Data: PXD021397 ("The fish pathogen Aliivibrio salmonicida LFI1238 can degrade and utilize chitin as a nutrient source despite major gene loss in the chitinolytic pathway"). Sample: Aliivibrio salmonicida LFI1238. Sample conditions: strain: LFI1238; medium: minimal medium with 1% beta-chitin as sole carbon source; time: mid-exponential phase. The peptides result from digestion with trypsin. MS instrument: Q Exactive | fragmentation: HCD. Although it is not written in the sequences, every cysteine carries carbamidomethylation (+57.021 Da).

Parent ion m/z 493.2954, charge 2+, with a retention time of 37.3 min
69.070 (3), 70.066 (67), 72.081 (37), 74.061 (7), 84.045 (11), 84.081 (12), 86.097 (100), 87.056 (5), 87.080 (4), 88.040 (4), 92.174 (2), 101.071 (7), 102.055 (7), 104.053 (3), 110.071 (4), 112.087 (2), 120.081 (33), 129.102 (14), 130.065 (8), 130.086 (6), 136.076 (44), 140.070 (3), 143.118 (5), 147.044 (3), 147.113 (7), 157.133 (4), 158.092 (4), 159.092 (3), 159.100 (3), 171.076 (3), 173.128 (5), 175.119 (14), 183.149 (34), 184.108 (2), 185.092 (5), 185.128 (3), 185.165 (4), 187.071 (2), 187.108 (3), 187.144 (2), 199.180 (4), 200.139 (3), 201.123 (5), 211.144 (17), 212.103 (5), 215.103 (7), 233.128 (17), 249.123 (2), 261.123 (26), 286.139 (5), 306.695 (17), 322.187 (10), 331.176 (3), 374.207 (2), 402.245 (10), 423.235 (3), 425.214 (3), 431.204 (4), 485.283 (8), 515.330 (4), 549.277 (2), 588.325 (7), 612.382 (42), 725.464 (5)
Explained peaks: [(175.119, "y1"), (402.245, "y3"), (515.330, "y4"), (612.382, "y5"), (306.695, "y5++"), (725.464, "y6"), (261.123, "b2"), (374.207, "b3"), (158.092, "y1-NH3"), (233.128, "a2"), (183.149, "int PL-CO"), (211.144, "int PL"), (70.066, "immonium P"), (86.097, "immonium L/I"), (87.056, "immonium N"), (112.087, "immonium R-NH3"), (136.076, "immonium Y")]
Rank 1: YPLPLLNR
Estimated probability: 0.99
Modifications: none
Elemental formula: C47H76N12O11
Matched intensity: 59%
Bonds covered: 5 of 7
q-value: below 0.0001
Protein: DNA gyrase subunit B (gyrB, B6EP49)
Protein's organism: Aliivibrio salmonicida
Neutral mass: 984.576 Da
Order not fixed by the main ion series: Y1-P2, L6-N7